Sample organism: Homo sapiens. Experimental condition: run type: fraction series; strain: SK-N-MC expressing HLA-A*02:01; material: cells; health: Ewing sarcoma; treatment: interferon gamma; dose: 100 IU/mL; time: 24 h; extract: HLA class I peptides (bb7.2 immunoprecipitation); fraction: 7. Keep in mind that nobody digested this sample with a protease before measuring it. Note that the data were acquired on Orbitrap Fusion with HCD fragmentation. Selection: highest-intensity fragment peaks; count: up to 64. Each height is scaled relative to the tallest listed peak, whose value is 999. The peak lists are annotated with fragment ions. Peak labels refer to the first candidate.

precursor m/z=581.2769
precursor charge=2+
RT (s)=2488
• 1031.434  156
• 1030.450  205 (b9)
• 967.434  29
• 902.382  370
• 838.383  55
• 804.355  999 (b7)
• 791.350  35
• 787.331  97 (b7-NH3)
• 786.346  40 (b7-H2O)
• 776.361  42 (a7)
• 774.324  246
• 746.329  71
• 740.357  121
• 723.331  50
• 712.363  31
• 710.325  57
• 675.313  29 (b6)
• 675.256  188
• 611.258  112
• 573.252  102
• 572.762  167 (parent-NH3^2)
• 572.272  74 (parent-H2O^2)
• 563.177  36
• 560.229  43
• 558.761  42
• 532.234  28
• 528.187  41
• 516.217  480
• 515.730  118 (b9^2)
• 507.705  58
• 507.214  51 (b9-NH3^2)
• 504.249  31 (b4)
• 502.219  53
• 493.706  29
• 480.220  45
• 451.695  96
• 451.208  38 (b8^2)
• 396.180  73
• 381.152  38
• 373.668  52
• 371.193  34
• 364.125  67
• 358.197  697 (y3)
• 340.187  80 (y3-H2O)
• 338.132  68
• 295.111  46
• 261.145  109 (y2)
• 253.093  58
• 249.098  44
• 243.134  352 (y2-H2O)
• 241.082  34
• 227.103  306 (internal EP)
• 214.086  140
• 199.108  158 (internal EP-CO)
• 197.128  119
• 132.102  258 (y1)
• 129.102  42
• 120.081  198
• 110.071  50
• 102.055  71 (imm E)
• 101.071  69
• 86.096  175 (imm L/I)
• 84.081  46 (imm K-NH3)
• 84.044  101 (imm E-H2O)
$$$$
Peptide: KLM(ox)DNGEPEL
Conf.: 99%
Mods: oxidation on M3 | Calculated mass: 1160.5383 Da | Error: +0.8 ppm | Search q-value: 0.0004 | Protein match: ATPase MORC2 (MORC2, Q9Y6X9) | Organism: Homo sapiens | Observed mass: 1160.539 Da | Order not shown by the fragments: K1-D4, N5-G6
Likely co-fragmented peptide: FM(ox)QHDVQEL, 2+, precursor 581.76. Ions: 295.11 -> b2; 560.23 -> b4; 675.26 -> b5; 740.36 -> y6; 774.32 -> b6; 902.38 -> b7